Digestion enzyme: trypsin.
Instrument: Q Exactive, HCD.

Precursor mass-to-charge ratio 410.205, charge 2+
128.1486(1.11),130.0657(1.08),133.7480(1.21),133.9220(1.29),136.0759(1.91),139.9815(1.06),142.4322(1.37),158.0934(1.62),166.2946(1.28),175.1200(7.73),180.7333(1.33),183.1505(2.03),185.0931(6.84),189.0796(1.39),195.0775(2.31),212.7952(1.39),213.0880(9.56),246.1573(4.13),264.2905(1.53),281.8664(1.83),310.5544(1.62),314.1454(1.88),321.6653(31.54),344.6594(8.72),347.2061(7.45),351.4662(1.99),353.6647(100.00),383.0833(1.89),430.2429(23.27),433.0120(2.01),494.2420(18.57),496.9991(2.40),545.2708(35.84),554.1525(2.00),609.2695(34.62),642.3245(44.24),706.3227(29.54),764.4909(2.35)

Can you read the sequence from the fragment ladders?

Precursor neutral mass is 818.395 Da (m/z 410.205, charge state 2+).

y series (read from the C-terminus; start 19.018, water plus a proton):
y1 175.1200: +156.1022 = R
y2 246.1573: +71.0373 = A
y3 347.2061: +101.0488 = T
y4 494.2420: +147.0359 = M(+15.99)
y5 609.2695: +115.0275 = D
y6 706.3227: +97.0532 = P
Step from the last y ion to MH+: 113.08 = L/I

The peptide assignment is IPDM[Oxidation]TAR, for which the calculated mass is 818.396 Da. Telling L from I takes more than these masses.

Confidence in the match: 99%
Fragment annotation: y1-17 = 158.0934, y1 = 175.1200, a2 = 183.1505, internal PD-28 = 185.0931, internal PD = 213.0880, y2 = 246.1573, y6-64^2 = 321.6653, y6-18^2 = 344.6594, y3 = 347.2061, y6^2 = 353.6647, y4-64 = 430.2429, y4 = 494.2420, y5-64 = 545.2708, y5 = 609.2695, y6-64 = 642.3245, y6 = 706.3227